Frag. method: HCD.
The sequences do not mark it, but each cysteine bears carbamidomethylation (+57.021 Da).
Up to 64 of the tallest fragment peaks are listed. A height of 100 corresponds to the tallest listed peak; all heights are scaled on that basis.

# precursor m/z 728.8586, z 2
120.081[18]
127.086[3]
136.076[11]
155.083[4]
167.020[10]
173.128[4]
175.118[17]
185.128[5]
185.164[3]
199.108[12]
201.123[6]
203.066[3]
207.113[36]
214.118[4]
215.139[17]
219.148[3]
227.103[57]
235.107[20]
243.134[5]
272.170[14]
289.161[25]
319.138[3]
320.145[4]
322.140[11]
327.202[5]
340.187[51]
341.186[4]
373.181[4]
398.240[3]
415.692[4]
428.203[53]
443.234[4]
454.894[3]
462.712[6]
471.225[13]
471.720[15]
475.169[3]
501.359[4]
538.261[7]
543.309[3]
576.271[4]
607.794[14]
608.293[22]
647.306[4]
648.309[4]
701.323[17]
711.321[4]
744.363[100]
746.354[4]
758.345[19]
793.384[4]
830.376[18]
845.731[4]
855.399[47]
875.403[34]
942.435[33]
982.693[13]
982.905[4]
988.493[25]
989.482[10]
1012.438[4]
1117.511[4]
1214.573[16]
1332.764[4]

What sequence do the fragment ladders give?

Precursor at m/z 728.8586 and 2+, hence neutral mass 1455.703 Da.

We read the y series from the C-terminus, starting from water plus a proton (19.018):
y1 175.118: +156.100 = R
y2 289.161: +114.043 = N
y? 576.271: +287.110 = a gap (could be T + W, in either order)
y? 647.306: +71.035 = A
y? 744.363: +97.057 = P
y? 875.403: +131.040 = M
y? 988.493: +113.090 = L/I
y? 1214.573: +226.080 = a gap (could be E + P, in either order)
The whole peptide (MH+) lies 242.14 above the last y ion, matching a gap (could be E + L/I, or K + N, in either order)

With a proton (1.007) as the starting point, the b ladder from the N-terminus reads:
b2 243.134: +242.127 = a gap (could be E + L/I, or K + N, in either order)
b3 340.187: +97.053 = P

The complement of y 988.493 lies 129.04 from b 340.187: E

Together the steps give <242.127>PELMPA<287.110>NR, with each open stretch written as its mass. Mass does not tell L from I, so L stands for either.

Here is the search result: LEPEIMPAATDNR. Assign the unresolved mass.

242.127: LE, 242.127 by calculation
287.110: ATD, 287.112 by calculation
Peptide mass: 1455.703 Da (calculated).

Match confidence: near certain
Ions assigned:
mz,ion
175.118,y1
289.161,y2
576.271,y5
647.306,y6
744.363,y7
875.403,y8
988.493,y9
1117.511,y10
1214.573,y11
607.794,y11^2
243.134,b2
340.187,b3
215.139,a2
471.225,int PEIM